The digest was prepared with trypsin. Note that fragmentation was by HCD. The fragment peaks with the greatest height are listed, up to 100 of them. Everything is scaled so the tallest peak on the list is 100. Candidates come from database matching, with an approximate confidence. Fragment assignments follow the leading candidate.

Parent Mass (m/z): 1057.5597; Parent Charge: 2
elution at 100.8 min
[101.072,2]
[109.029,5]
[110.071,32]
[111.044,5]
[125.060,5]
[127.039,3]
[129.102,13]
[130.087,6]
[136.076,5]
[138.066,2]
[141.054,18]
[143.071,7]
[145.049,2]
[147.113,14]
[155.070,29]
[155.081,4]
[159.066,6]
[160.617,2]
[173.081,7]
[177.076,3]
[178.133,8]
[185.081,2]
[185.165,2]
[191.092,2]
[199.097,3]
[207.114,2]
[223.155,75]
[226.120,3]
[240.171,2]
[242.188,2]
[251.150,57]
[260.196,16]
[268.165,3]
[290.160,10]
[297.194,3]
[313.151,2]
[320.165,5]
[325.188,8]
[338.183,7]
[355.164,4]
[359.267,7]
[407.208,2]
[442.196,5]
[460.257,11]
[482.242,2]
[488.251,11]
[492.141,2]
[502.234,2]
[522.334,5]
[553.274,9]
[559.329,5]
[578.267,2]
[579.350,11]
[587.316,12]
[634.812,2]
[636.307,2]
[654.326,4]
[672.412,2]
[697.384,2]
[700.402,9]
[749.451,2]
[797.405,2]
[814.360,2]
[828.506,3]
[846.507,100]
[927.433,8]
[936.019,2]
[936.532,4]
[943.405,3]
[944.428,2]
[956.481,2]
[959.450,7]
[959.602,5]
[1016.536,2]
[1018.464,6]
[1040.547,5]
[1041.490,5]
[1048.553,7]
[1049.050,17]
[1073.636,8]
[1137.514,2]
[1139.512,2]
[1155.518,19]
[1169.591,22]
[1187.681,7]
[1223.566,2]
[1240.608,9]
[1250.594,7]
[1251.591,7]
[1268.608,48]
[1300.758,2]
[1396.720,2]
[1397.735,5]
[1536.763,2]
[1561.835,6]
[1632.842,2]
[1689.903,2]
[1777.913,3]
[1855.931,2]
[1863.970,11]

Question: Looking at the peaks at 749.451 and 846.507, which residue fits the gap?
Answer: Here the gap is 97.056, a match for proline (P) with its residue mass of 97.053.

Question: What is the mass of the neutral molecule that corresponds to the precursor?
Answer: With 1.00728 as the proton mass, (m/z − 1.00728) × 2 = 2113.105 Da.

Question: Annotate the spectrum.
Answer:
- 147.113: y1
- 260.196: y2
- 359.267: y3
- 522.334: y4
- 579.350: y5
- 749.451: y7
- 846.507: y8
- 959.602: y9
- 1073.636: y10
- 1187.681: y11
- 1300.758: y12
- 1561.835: y14
- 1689.903: y16
- 1863.970: y18
- 251.150: b2
- 338.183: b3
- 482.242: b5
- 553.274: b6
- 654.326: b7
- 814.360: b8
- 927.433: b9
- 1041.490: b10
- 1155.518: b11
- 578.267: b11++
- 1268.608: b12
- 634.812: b12++
- 129.102: y1-H2O
- 130.087: y1-NH3
- 242.188: y2-H2O
- 407.208: b4-H2O
- 636.307: b7-H2O
- 1137.514: b11-H2O
- 1250.594: b12-H2O
- 1251.591: b12-NH3
- 223.155: a2
- 1240.608: a12
- 1048.553: parent-H2O++
- 1049.050: parent-NH3++
- 155.081: internal PG
- 268.165: internal IPG
- 325.188: internal NIP
- 488.251: internal PGLGY
- 587.316: internal PGLGYV
- 110.071: imm H
- 136.076: imm Y

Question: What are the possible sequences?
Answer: HISSGATC[Carbamidomethyl]LNNIPGLGYVLK
How sure: 99%

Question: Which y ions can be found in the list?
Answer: y1, y2, y3, y4, y5, y7, y8, y9, y10, y11, y12, y14, y16 and y18.

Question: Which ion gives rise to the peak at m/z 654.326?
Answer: The peak at m/z 654.326 comes from b7, that is, the first 7 residues (HISSGAT), charge 1+.

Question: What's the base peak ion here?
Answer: What appears at m/z 846.507 is y8, namely the last 8 residues (PGLGYVLK), charge 1+.